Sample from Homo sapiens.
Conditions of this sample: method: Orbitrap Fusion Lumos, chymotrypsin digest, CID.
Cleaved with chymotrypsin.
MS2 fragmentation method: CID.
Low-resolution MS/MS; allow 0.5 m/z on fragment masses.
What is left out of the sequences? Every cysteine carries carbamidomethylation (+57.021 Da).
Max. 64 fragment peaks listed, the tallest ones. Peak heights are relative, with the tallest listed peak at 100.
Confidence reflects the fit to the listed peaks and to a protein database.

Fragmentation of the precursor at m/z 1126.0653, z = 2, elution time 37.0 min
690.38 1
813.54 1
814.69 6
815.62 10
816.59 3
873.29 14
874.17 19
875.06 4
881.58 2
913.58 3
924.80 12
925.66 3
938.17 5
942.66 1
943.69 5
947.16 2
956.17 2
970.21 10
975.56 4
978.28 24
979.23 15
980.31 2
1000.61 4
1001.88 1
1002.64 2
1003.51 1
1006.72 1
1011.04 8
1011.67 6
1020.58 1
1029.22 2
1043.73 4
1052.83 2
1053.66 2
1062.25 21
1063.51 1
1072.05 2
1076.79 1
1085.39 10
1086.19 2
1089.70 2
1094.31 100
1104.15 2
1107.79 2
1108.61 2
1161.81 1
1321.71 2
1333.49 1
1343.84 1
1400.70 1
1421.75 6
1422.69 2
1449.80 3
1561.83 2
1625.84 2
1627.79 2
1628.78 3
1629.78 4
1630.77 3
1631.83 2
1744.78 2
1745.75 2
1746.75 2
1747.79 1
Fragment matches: {"y13": 1625.84, "y16^2+": 975.56, "y17^2+": 1011.04, "b13": 1449.80, "b17^2+": 970.21, "a13": 1421.75}
Candidates:
#1 TEAPLNPKANREKM[Oxidation]TQIM[Oxidation]F (90%)
Elemental formula: C96H159N27O31S2; Precursor error: +1.1 ppm; Share of listed intensity explained: 9%; Bonds covered: 5 of 18; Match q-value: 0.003; Measured neutral mass: 2250.116 Da